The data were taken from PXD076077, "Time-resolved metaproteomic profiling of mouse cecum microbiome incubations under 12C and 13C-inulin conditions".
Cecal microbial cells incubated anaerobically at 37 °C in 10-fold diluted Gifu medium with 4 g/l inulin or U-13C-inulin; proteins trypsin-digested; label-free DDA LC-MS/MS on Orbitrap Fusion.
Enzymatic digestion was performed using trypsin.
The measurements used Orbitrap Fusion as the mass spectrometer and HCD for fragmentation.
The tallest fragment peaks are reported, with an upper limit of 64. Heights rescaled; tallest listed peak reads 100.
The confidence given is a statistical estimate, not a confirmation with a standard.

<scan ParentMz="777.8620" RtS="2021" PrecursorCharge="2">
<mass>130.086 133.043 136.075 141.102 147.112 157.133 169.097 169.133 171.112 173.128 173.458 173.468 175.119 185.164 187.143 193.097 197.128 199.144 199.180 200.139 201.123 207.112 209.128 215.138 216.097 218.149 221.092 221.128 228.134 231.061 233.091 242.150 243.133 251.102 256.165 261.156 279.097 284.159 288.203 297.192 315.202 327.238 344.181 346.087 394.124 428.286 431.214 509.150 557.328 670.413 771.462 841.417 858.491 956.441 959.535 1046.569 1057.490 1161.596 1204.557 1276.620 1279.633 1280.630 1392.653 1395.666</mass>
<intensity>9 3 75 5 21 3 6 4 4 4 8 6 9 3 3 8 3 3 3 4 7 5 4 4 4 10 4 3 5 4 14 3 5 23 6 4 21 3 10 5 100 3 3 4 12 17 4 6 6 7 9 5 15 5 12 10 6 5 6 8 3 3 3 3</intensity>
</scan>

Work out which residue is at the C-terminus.
Lysine, written K.

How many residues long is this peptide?
Number of residues: 14.

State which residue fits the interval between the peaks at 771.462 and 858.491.
Taking the difference yields 87.029, in agreement with serine (S), residue mass 87.032.

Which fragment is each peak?
147.112 y1 +K, 218.149 y2 +A, 315.202 y3 +P, 428.286 y4 +I, 557.328 y5 +E, 670.413 y6 +L, 771.462 y7 +T, 858.491 y8 +S, 959.535 y9 +T, 1046.569 y10 +S, 1161.596 y11 +D, 1276.620 y12 +D, 279.097 b2 +YD, 394.124 b3 +D, 509.150 b4 +D, 130.086 y1-17, 200.139 y2-18, 201.123 y2-17, 297.192 y3-18, 251.102 a2, 141.102 int. PA-28, 169.097 int. PA, 187.143 int. TL-28, 197.128 int. TL-18, 215.138 int. TL, 231.061 int. DD, 243.133 int. LE, 344.181 int. TLE, 346.087 int. DDD, 431.214 int. STLE, 136.075 imm. Y

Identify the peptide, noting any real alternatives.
{"YDDDSTSTLEIPAK": "99%"}

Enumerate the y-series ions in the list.
y1, y2, y3, y4, y5, y6, y7, y8, y9, y10, y11 and y12.

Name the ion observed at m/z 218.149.
At m/z 218.149 the ion is y2, which denotes the last 2 residues (AK), charge 1+.

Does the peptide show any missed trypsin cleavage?
Count: 0.

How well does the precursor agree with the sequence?
The error is -0.2 ppm, given a calculated m/z of 777.8621.